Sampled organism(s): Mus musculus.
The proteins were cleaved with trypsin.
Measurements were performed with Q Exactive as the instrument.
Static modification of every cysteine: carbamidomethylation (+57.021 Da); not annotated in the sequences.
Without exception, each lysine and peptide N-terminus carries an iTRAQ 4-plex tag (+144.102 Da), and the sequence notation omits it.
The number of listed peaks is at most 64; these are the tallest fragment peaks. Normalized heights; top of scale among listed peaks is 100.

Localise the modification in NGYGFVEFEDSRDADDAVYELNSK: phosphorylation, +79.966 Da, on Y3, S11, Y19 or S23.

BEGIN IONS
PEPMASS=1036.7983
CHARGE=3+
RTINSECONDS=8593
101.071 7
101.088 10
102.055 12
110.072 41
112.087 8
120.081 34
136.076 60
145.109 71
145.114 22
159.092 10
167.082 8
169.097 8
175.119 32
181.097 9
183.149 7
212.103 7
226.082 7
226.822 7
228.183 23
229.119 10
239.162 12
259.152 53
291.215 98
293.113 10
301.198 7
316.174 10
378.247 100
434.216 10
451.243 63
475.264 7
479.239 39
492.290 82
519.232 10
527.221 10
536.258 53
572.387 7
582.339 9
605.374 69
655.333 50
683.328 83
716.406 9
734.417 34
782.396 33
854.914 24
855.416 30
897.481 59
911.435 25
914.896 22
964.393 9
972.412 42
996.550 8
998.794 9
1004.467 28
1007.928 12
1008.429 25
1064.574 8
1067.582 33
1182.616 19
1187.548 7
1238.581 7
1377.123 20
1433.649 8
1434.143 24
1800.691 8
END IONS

What is seen for b3+ at 479.239, b4+ at 536.258 and b5+ at 683.328 fits S11 and does not fit Y3. A fit to y6+ at 897.481, y8+ at 1067.582 and y9+ at 1182.616 is obtained with S11 and not with Y19. Supporting ion data: y2+ at 378.247, y3+ at 492.290 and y4+ at 605.374. Fit: S11, not S23. The modification sits at S11, so the peptide is NGYGFVEFEDS[+79.9663]RDADDAVYELNSK.

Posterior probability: 99%
Fragment matches: y1+ (291.215); y2+ (378.247); y3+ (492.290); y4+ (605.374); y5+ (734.417); y6+ (897.481); y7+ (996.550); y8+ (1067.582); y9+ (1182.616); b1+ (259.152); b2+ (316.174); b3+ (479.239); b4+ (536.258); b5+ (683.328); b6+ (782.396); b7+ (911.435); b9+ (1187.548); y3-NH3+ (475.264); y5-H2O+ (716.406); y14-H3PO4++ (854.914); b4-NH3+ (519.232); b15-H3PO4++ (914.896); b16-H3PO4++ (972.412); b17-H3PO4++ (1007.928); a3+ (451.243); a5+ (655.333); int. VE (229.119); int. YE (293.113); imm. E (102.055); imm. R-NH3 (112.087); imm. F (120.081); imm. Y (136.076); whole tag (145.109); y14-H3PO4++ 13C (855.416); b17-H3PO4++ 13C (1008.429)